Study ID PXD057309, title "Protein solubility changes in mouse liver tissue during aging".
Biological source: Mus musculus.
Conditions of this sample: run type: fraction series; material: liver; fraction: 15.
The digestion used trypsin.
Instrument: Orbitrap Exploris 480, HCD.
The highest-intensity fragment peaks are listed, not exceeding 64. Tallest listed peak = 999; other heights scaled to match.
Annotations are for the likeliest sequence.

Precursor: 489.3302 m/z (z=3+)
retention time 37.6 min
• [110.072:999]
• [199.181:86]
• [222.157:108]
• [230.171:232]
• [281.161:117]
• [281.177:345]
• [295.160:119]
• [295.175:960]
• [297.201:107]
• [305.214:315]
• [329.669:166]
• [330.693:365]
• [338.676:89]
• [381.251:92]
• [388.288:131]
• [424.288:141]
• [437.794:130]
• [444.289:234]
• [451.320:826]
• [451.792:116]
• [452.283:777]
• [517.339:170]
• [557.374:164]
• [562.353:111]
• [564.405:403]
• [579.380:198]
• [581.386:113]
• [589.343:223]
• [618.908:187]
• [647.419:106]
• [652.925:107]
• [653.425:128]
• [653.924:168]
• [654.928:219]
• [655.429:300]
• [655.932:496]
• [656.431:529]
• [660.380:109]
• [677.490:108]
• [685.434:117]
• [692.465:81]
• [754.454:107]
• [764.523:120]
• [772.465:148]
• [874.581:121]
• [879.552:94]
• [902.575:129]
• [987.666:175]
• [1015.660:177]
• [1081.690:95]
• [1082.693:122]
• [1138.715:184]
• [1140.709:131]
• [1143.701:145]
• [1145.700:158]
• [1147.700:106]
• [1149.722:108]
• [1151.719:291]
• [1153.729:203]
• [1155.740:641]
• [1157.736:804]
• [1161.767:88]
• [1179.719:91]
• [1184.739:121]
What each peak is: 305.214 intact tag, 451.320 y1, 451.792 b5^2+, 557.374 b2-NH3, 564.405 y2, 677.490 y3, 685.434 b3-NH3, 764.523 y4, 772.465 b4-NH3, 874.581 a5, 902.575 b5, 987.666 a6, 1015.660 b6
Possible peptides:
1. (tmtpro)-RLQSIIK(tmtpro), probability 0.60
2. (tmtpro)-RLQSLLK(tmtpro), probability 0.30
3. (tmtpro)-RLQSLIK(tmtpro), probability 0.05